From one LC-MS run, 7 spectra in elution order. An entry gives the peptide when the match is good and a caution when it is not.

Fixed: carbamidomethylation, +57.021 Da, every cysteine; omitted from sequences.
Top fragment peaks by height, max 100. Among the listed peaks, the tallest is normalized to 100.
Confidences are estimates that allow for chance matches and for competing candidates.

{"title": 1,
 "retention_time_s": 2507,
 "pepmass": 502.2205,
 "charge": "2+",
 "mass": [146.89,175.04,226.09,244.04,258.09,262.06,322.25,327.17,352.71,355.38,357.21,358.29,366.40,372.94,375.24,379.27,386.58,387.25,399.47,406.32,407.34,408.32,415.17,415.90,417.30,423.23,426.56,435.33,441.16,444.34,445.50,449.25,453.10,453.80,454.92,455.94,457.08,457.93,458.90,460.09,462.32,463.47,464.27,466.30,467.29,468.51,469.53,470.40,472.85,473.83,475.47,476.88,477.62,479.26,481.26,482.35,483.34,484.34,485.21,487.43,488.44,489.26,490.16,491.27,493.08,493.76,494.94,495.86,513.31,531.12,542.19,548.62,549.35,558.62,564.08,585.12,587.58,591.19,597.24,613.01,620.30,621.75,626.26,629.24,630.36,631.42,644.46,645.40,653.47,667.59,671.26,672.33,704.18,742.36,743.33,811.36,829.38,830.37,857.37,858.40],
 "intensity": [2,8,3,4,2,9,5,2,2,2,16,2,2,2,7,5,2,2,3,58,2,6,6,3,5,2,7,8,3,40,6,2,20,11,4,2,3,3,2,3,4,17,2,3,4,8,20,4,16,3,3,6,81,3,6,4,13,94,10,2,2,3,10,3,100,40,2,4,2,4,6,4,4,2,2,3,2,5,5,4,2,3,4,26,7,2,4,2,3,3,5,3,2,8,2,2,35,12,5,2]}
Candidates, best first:
#1 SSS(ph)ISSIDK | 80%
#2 SSSISS(ph)IDK | 15%
#3 SSSIS(ph)SIDK | 5%
Localization is not certain.
Protein: Syntaxin-binding protein 5-like (Stxbp5l, Q5DQR4) | Neutral mass: 1002.426 Da
Ions assigned (top candidate): 175.04 -> b2+, 244.04 -> b3-H3PO4+, 262.06 -> y2+, 357.21 -> b4-H3PO4+ or y3-H2O+, 375.24 -> y3+, 406.32 -> y7-H2O++, 453.10 -> precursor-H3PO4++, 462.32 -> y4+, 493.08 -> precursor-H2O++, 542.19 -> b5+, 549.35 -> y5+, 629.24 -> b6+, 630.36 -> b6+ M+1, 742.36 -> b7+, 743.33 -> b7+ M+1, 829.38 -> y7+, 830.37 -> y7+ M+1, 857.37 -> b8+, 858.40 -> b8+ M+1

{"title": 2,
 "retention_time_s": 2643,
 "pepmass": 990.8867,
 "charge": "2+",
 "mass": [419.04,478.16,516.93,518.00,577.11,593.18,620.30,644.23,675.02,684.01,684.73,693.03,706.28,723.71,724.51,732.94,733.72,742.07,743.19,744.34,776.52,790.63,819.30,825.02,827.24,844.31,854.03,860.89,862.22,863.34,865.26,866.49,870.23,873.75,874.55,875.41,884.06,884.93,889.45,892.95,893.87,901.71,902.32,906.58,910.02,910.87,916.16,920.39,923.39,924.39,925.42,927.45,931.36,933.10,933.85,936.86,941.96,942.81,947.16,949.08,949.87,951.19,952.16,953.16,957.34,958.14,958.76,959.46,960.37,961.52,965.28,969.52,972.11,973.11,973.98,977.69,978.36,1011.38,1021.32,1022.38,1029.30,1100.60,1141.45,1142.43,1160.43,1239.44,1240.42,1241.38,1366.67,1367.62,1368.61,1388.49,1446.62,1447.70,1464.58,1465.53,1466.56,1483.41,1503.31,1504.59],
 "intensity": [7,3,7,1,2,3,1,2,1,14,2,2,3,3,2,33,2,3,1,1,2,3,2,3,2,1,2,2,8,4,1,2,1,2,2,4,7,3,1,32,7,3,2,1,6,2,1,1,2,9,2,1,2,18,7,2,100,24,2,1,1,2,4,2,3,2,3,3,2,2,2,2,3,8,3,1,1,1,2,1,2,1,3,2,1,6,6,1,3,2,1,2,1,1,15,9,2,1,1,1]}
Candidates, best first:
#1 SM(ox)S(ph)DPKPLS(ph)PTADESSR | 55%
#2 S(ph)M(ox)SDPKPLS(ph)PTADESSR | 20%
#3 SM(ox)S(ph)DPKPLSPT(ph)ADESSR | 15%
Localization is not certain.
Protein: Protein piccolo (Pclo, Q9QYX7) | Neutral mass: 1979.759 Da
Ions assigned (top candidate): 419.04 -> b4-H3PO4+, 478.16 -> y4+, 516.93 -> b4+, 518.00 -> b4+ M+1, 593.18 -> y5+, 644.23 -> b6-H3PO4+, 684.01 -> y13-H3PO4++ or y12++, 732.94 -> y13++, 742.07 -> b6+, 743.19 -> b6+ M+1, 862.22 -> y8+, 863.34 -> y8+ M+1, 873.75 -> y15++, 924.39 -> a8+, 941.96 -> precursor-H3PO4++, 952.16 -> b8+, 953.16 -> b8+ M+1, 1021.32 -> b9-H3PO4+, 1022.38 -> b9-H3PO4+ M+1, 1029.30 -> y9+, 1141.45 -> y11-H3PO4+, 1239.44 -> y11+, 1240.42 -> y11+ M+1, 1366.67 -> y13-H3PO4+, 1464.58 -> y13+, 1465.53 -> y13+ M+1

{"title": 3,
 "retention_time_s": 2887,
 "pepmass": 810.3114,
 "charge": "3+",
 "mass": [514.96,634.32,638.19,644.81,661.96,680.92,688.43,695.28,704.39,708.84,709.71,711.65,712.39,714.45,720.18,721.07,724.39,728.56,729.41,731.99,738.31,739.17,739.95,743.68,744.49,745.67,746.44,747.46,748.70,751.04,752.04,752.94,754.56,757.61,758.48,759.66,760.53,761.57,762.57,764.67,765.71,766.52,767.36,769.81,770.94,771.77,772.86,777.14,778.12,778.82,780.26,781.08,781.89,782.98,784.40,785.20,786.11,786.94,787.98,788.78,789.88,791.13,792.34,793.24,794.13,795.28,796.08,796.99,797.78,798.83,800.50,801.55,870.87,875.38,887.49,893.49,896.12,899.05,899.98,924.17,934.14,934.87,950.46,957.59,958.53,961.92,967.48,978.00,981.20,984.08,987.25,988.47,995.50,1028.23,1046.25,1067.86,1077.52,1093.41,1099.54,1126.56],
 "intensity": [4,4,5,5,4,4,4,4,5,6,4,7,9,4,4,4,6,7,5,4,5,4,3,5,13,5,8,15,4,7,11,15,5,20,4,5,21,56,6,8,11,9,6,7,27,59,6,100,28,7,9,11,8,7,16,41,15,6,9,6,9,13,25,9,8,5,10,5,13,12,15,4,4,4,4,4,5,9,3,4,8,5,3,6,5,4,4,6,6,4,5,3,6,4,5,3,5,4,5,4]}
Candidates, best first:
#1 IYYS(ph)EETSSDQGNEDEEEPK | 40%
#2 IYYSEET(ph)SSDQGNEDEEEPK | 25%
#3 IYYSEETS(ph)SDQGNEDEEEPK | 15%
#4 IYYSEETSS(ph)DQGNEDEEEPK | 5%
Localization is not certain.
Protein: 1-phosphatidylinositol 4,5-bisphosphate phosphodiesterase gamma-1 (Plcg1, Q62077) | Neutral mass: 2427.912 Da
Ions assigned (top candidate): 746.44 -> y6+, 875.38 -> y7+

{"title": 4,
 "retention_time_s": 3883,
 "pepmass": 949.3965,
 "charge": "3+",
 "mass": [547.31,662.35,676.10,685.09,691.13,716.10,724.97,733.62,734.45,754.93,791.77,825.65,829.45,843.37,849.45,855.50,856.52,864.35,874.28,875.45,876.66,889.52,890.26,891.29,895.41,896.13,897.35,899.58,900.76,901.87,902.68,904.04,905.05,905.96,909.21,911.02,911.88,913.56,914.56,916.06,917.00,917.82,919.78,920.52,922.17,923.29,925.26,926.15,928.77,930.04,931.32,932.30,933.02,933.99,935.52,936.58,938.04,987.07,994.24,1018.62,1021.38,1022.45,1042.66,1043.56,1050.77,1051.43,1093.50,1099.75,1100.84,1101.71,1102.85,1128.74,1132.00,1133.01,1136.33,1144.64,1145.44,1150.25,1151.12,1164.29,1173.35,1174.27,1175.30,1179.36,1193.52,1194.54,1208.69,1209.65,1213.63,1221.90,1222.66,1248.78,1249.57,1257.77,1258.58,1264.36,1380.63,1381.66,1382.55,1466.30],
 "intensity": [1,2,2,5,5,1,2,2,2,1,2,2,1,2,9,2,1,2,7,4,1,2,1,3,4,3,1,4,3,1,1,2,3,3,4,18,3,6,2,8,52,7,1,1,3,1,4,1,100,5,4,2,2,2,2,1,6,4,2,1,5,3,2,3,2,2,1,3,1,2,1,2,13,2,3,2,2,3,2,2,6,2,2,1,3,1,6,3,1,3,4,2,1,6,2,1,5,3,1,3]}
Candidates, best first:
#1 M(ox)GQAGSTISNS(ph)HAQPFDFPDDSQNAK | 55%
#2 M(ox)GQAGSTIS(ph)NSHAQPFDFPDDSQNAK | 35%
Localization is not certain.
Protein: Gap junction alpha-1 protein (Gja1, P23242) | Neutral mass: 2845.168 Da
Ions assigned (top candidate): 685.09 -> b14-H3PO4++, 849.45 -> b9+, 874.28 -> y8+, 875.45 -> y8+ M+1, 913.56 -> b17++, 917.00 -> precursor-H3PO4+++, 938.04 -> b18-H3PO4++, 1021.38 -> y9+, 1022.45 -> y9+ M+1, 1136.33 -> y10+, 1193.52 -> y21++, 1380.63 -> y12+, 1381.66 -> y12+ M+1

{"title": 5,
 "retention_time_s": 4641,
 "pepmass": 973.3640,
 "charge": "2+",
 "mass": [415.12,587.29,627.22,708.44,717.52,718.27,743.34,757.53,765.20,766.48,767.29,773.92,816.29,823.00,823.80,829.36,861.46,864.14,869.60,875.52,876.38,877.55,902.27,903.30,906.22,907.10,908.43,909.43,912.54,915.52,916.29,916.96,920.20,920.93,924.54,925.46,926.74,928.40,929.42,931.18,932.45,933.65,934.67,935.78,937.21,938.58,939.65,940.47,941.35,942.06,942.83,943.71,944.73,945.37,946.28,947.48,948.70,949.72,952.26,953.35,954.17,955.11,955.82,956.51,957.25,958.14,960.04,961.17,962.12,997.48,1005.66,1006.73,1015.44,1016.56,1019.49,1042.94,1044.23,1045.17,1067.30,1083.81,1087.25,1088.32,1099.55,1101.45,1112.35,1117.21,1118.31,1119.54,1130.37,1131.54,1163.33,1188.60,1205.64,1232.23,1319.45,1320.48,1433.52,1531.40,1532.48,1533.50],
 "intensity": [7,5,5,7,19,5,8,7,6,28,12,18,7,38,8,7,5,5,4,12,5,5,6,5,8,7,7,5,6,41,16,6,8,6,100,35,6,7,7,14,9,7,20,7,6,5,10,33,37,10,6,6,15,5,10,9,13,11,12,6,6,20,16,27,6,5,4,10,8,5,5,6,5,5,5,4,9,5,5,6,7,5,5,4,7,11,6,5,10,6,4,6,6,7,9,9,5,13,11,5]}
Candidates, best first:
#1 WDLPDSDWDNDSSS(ph)AR | 50%
#2 WDLPDSDWDNDS(ph)SSAR | 25%
#3 WDLPDSDWDNDSS(ph)SAR | 20%
Localization is not certain.
Protein: Spectrin beta chain (Sptbn2, Q68FG2) | Neutral mass: 1944.713 Da
Ions assigned (top candidate): 415.12 -> b3+, 587.29 -> y5+, 627.22 -> b5+, 717.52 -> y12++ or y13-H3PO4++, 766.48 -> y13++, 773.92 -> y14-H3PO4++, 816.29 -> y7+, 823.00 -> y14++, 829.36 -> b7+, 924.54 -> precursor-H3PO4++, 931.18 -> y8+, 1015.44 -> b8+, 1112.35 -> b9-H2O+, 1117.21 -> y9+, 1118.31 -> y9+ M+1, 1130.37 -> b9+, 1131.54 -> b9+ M+1, 1232.23 -> y10+, 1319.45 -> y11+, 1320.48 -> y11+ M+1, 1433.52 -> y13-H3PO4+, 1531.40 -> y13+, 1532.48 -> y13+ M+1

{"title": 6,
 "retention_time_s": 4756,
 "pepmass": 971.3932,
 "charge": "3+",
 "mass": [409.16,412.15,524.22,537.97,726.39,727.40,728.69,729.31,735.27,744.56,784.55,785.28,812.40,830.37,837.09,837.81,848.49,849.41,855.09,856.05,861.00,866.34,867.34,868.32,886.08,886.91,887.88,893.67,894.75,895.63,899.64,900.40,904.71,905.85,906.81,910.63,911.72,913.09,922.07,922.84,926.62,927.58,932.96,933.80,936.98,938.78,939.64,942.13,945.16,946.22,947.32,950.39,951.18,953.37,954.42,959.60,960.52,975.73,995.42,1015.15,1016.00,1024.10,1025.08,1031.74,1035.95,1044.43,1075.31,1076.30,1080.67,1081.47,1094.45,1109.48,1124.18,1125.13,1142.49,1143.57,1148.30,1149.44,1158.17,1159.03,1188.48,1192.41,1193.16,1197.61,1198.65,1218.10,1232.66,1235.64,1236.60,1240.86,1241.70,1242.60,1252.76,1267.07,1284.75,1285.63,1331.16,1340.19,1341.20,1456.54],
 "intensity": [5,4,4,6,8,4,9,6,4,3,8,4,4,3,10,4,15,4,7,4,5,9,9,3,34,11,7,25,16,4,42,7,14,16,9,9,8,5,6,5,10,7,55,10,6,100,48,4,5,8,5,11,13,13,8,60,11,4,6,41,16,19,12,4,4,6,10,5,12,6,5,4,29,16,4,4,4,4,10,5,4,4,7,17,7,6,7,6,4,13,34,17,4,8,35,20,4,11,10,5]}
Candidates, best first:
#1 SEQSSM(ox)SIEFGQES(ph)PEHSLAMDFSR | 90%
#2 SEQSSM(ox)SIEFGQESPEHS(ph)LAMDFSR | 5%
Localization is not certain.
Mods: oxidation on M6 and phosphorylation on S14 | Calculated monoisotopic mass: 2911.1678 Da | Protein: Microtubule-associated protein 1B (Map1b, P14873) | Neutral mass: 2911.158 Da
Ions assigned (top candidate): 409.16 -> y3+, 524.22 -> y4+, 726.39 -> y6+, 727.40 -> y6+ M+1, 728.69 -> y12++ or b13++, 735.27 -> b7-H2O+, 744.56 -> y13-H3PO4++, 784.55 -> y13-H2O++, 837.09 -> y15-H3PO4++, 848.49 -> y14-H2O++ or b8-H2O+, 861.00 -> b15++, 866.34 -> b8+, 886.08 -> y15++, 899.64 -> y23+++, 910.63 -> y16-H3PO4++, 926.62 -> y8+, 927.58 -> y8+ M+1, 938.78 -> precursor-H3PO4+++, 945.16 -> b17-H3PO4++, 959.60 -> y16++, 995.42 -> b9+, 1015.15 -> y17-H2O++, 1024.10 -> y17++, 1075.31 -> y19-H3PO4++, 1080.67 -> y18++ or b20-H3PO4++, 1124.18 -> y19++, 1142.49 -> b10+, 1197.61 -> y20++, 1235.64 -> y22-H3PO4++, 1240.86 -> y21++, 1284.75 -> y22++

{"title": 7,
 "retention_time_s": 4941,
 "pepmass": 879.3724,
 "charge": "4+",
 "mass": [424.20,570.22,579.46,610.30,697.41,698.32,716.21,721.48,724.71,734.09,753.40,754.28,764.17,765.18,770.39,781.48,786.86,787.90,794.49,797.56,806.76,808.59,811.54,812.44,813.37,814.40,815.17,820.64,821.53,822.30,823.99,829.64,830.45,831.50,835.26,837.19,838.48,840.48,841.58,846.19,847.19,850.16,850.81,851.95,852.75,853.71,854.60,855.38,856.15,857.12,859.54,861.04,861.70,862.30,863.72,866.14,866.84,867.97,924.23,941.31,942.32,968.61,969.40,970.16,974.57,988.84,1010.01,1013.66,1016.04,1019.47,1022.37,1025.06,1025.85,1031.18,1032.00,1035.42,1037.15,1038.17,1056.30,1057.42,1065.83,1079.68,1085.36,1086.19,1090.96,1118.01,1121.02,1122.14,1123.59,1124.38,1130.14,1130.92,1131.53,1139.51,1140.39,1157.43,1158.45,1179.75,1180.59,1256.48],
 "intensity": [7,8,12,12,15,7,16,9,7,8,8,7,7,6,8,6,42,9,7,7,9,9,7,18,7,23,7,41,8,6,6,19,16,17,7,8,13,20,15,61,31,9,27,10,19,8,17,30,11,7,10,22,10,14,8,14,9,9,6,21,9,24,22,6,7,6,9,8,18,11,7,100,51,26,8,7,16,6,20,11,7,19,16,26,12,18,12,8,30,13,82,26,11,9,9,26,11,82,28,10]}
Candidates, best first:
#1 HSAESSTSEDNS(ph)PEHPYLPLVTDEDSWYNK | 65%
#2 HS(ph)AESSTSEDNSPEHPYLPLVTDEDSWYNK | 10%
#3 HSAES(ph)STSEDNSPEHPYLPLVTDEDSWYNK | 5%
#4 HSAESS(ph)TSEDNSPEHPYLPLVTDEDSWYNK | 5%
Localization is not certain.
Protein: RUN domain-containing protein 3A (Rundc3a, O08576) | Neutral mass: 3513.460 Da
Ions assigned (top candidate): 424.20 -> y3+, 610.30 -> y4+, 697.41 -> y5+, 698.32 -> y5+ M+1, 786.86 -> b21+++, 812.44 -> y6+, 813.37 -> y6+ M+1, 820.64 -> b22+++, 838.48 -> b15++, 924.23 -> y7-NH3+, 941.31 -> y7+, 942.32 -> y7+ M+1, 988.84 -> y16++, 1025.06 -> b18++, 1031.18 -> b10+ or b27+++, 1056.30 -> y8+, 1057.42 -> y8+ M+1, 1123.59 -> b29+++, 1130.14 -> b20++, 1140.39 -> y9-NH3+, 1157.43 -> y9+, 1158.45 -> y9+ M+1, 1179.75 -> b21++, 1256.48 -> y10+

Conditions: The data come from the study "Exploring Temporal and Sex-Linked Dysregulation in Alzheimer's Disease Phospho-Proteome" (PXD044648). The sample is from Mus musculus. Sample details: material: hippocampus; time: 9 months of age; extract: TiO2-enriched phosphopeptides. Digested with trypsin. The measurements used LTQ Orbitrap Elite as the mass spectrometer and CID for fragmentation. Fragment masses are of low resolution, good to about 0.5 m/z.